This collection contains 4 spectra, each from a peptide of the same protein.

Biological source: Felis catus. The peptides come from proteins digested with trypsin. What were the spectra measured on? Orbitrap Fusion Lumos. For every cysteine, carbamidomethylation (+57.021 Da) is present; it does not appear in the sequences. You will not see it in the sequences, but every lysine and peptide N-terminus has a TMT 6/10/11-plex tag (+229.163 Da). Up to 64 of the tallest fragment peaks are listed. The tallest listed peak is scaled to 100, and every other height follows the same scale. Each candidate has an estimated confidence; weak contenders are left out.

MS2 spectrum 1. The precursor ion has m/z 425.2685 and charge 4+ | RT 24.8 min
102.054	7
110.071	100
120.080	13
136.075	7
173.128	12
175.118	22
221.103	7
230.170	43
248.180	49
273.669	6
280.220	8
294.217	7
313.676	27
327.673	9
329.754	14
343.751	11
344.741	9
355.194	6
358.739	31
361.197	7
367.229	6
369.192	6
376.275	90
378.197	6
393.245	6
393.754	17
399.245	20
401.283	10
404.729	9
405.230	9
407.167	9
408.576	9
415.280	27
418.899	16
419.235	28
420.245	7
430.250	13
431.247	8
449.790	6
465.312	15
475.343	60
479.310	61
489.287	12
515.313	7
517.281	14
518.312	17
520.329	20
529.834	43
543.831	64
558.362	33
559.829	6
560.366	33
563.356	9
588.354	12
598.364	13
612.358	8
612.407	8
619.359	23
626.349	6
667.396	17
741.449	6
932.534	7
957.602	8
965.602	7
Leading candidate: KEIQEHVK
Probability: 99%
Not ruled out: -
Assignments:
mz,ion
110.071,Imm-H
376.275,y1
543.831,b5^2
479.310,b4^2
475.343,y2
230.170,cleaved tag
358.739,b2^2
415.280,b3^2
408.576,b6^3
612.358,b6^2
612.407,y3
294.217,b1^2
102.054,Imm-E
741.449,y4

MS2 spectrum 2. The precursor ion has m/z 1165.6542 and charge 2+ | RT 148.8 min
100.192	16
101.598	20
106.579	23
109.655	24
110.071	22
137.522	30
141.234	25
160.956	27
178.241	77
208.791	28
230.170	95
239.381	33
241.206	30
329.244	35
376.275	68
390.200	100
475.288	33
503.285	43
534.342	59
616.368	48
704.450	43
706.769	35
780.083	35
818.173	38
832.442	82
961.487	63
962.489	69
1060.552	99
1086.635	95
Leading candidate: CIITDEVLAPAVDAVASK
Probability: 99%
Not ruled out: -
Assignments:
mz,ion
390.200,b1
1060.552,b7
1086.635,y9
230.170,cleaved tag
832.442,b5
962.489,b6 iso1
376.275,y1
961.487,b6
534.342,y3
616.368,b3
704.450,y5
503.285,b2
475.288,a2

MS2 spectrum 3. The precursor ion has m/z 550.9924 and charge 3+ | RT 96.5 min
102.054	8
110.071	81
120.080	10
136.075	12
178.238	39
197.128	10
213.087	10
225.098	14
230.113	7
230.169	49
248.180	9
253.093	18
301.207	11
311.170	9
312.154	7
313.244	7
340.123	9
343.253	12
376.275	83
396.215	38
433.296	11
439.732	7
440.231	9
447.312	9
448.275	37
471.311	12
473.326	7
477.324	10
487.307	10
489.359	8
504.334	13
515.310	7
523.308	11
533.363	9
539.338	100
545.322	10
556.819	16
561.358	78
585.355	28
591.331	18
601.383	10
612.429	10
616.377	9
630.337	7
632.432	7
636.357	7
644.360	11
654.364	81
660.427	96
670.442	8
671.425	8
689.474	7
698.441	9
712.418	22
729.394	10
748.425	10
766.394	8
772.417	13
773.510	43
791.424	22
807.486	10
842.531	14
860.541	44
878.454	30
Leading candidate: AFIVLSHDYK
Probability: 99%
Not ruled out: -
Assignments:
mz,ion
539.338,y2
660.427,b4
376.275,y1
110.071,Imm-H
654.364,y3
561.358,b3
230.169,cleaved tag
860.541,b6
773.510,b5
396.215,y4^2
448.275,b2
878.454,y5
791.424,y4
253.093,HD internal
556.819,b8^2
842.531,b6-H2O
225.098,SH internal
136.075,Imm-Y
301.207,b1
120.080,Imm-F
533.363,a3
340.123,SHD internal
632.432,a4
439.732,y5^2
636.357,y3-H2O

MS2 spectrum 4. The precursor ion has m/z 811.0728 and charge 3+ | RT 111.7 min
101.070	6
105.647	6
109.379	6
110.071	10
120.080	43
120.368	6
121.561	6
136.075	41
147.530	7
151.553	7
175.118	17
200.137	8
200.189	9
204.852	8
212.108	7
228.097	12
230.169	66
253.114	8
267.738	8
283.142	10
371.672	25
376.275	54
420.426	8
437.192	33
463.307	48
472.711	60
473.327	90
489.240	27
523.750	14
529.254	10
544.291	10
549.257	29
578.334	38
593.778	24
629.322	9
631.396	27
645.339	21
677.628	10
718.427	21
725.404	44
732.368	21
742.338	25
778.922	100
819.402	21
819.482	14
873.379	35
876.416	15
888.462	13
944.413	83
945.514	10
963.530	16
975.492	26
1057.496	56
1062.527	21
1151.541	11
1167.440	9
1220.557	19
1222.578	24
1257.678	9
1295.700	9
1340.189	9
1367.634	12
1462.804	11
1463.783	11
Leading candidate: HDEMMAIYFTSGTSGTPK
Probability: 99%
Not ruled out: -
Assignments:
mz,ion
473.327,y2
944.413,b6
230.169,cleaved tag
472.711,b6^2
1057.496,b7
376.275,y1
120.080,Imm-F
136.075,Imm-Y
873.379,b5
437.192,b5^2
631.396,y4
371.672,b4^2
742.338,b4
718.427,y5
1220.557,b8
963.530,y8
819.482,y6
1367.634,b9
945.514,y8-H2O
110.071,Imm-H
529.254,b7^2

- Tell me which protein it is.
  medium-chain acyl-CoA ligase (ACSM3, A0ABI7Z2V9).

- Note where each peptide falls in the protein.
  CIITDEVLAPAVDAVASK (170-187), HDEMMAIYFTSGTSGTPK (226-243), AFIVLSHDYK (522-531), KEIQEHVK (540-547).

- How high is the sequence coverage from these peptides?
  The peptides cover 54 of the 623 residues, i.e. 9%.